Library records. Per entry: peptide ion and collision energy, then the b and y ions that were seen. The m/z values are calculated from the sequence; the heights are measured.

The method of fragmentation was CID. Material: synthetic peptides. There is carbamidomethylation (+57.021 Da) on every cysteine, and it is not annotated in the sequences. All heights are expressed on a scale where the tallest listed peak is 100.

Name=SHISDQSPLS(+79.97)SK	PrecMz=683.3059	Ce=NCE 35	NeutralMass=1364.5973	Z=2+
|m/e|relative abundance|Ion|
|---|---|---|
|225.10|100|b2|
|234.14|8|y2|
|338.18|98|b3|
|378.17|5|b7^2+|
|401.14|13|y3|
|413.69|4|y7^2+|
|425.21|26|b4|
|426.70|15|b8^2+|
|471.20|14|y8^2+|
|483.24|6|b9^2+|
|514.23|15|y4|
|540.24|86|b5|
|566.74|31|b10^2+|
|571.26|19|y10^2+|
|610.25|34|b11^2+|
|611.28|57|y5|
|639.79|60|y11^2+|
|668.30|65|b6|
|698.31|66|y6|
|755.33|41|b7|
|826.37|15|y7|
|852.38|9|b8|
|941.40|13|y8|
|965.47|29|b9|
|1028.43|67|y9|
|1132.47|6|b10|
|1141.51|58|y10|
|1219.50|14|b11|

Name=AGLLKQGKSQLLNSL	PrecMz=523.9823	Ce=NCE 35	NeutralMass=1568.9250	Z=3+
|m/e|relative abundance|Ion|
|---|---|---|
|219.13|11|y2|
|242.15|5|b3|
|333.18|10|y3|
|334.71|1|b7^2+|
|355.23|2|b4|
|398.76|5|b8^2+|
|442.27|2|b9^2+|
|446.26|5|y4|
|451.77|5|y8^2+|
|480.28|65|y9^2+|
|483.33|1|b5|
|506.30|19|b10^2+|
|559.34|2|y5|
|562.84|38|b11^2+|
|608.36|4|y11^2+|
|611.39|4|b6|
|619.39|90|b12^2+|
|664.90|5|y12^2+|
|668.41|5|b7|
|676.41|100|b13^2+|
|719.92|78|b14^2+|
|721.44|10|y13^2+|
|749.95|1|y14^2+|

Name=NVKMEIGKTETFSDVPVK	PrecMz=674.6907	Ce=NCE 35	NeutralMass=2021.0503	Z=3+
|m/e|relative abundance|Ion|
|---|---|---|
|246.18|2|y2|
|322.68|1|y6^2+|
|342.21|16|b3|
|343.23|36|y3|
|358.19|1|b6^2+|
|396.22|2|y7^2+|
|442.30|57|y4|
|446.74|4|y8^2+|
|450.75|4|b8^2+|
|473.25|16|b4|
|501.28|8|b9^2+|
|511.26|2|y9^2+|
|557.33|16|y5|
|565.80|30|b10^2+|
|602.30|18|b5|
|616.32|20|b11^2+|
|625.83|7|y11^2+|
|644.36|59|y6|
|654.35|28|y12^2+|
|689.86|8|b12^2+|
|710.89|14|y13^2+|
|715.38|31|b6|
|733.37|5|b13^2+|
|772.40|15|b7|
|775.41|31|y14^2+|
|791.43|100|y7|
|840.42|61|b15^2+|
|888.95|7|b16^2+|
|892.48|39|y8|
|900.50|14|b8|
|904.98|2|y16^2+|
|938.48|14|b17^2+|
|954.51|5|y17^2+|
|1001.54|3|b9|
|1021.52|14|y9|
|1122.57|11|y10|
|1130.59|4|b10|
|1231.64|1|b11|